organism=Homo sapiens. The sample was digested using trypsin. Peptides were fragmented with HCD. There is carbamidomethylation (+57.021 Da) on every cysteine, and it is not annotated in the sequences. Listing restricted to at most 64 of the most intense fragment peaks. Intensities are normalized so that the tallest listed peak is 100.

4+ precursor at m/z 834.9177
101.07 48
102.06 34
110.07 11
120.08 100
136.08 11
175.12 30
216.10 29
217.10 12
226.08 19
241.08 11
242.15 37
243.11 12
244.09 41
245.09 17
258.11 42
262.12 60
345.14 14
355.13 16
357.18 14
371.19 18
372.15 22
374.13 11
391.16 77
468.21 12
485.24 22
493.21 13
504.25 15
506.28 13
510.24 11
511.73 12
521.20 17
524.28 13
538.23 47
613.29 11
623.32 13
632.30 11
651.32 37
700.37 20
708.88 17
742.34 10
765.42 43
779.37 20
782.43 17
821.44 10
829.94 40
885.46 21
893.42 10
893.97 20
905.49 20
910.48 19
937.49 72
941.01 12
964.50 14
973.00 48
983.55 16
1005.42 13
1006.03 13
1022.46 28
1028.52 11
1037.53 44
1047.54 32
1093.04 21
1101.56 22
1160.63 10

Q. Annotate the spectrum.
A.
175.12: y1+
506.28: y4+
782.43: y6+
910.48: y7+
1047.54: y8+
524.28: y8++
1160.63: y9+
708.88: y11++
765.42: y12++
829.94: y13++
893.97: y14++
937.49: y15++
973.00: y16++
1037.53: y17++
1101.56: y18++
262.12: b2+
391.16: b3+
538.23: b4+
651.32: b5+
779.37: b6+
893.42: b7+
1022.46: b8+
983.55: y8-CH4SO+
700.37: y11-NH3++
885.46: y14-NH3++
905.49: y15-CH4SO++
941.01: y16-CH4SO++
964.50: y16-NH3++
1028.52: y17-H2O++
1093.04: y18-NH3++
245.09: b2-NH3+
374.13: b3-NH3+
521.20: b4-NH3+
1005.42: b8-NH3+
510.24: a4+
623.32: a5+
216.10: internal SQ
226.08: internal NE-H2O
242.15: internal IQ
243.11: internal QN
244.09: internal NE
258.11: internal QE
345.14: internal SQE
357.18: internal NEL
371.19: internal ELQ
372.15: internal QNE
485.24: internal IQNE
504.25: internal NEFI
101.07: Imm-Q
102.06: Imm-E
110.07: Imm-H
120.08: Imm-F
136.08: Imm-Y

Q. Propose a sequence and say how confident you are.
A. FNEFIQNELQEASQELQQIHQYIM(ox)ALR
Probability: 99%
Other possibilities: nothing close

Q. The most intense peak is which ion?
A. The signal at m/z 120.08 is annotated Imm-F: the immonium ion of phenylalanine.

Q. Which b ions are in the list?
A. b2, b3, b4, b5, b6, b7 and b8.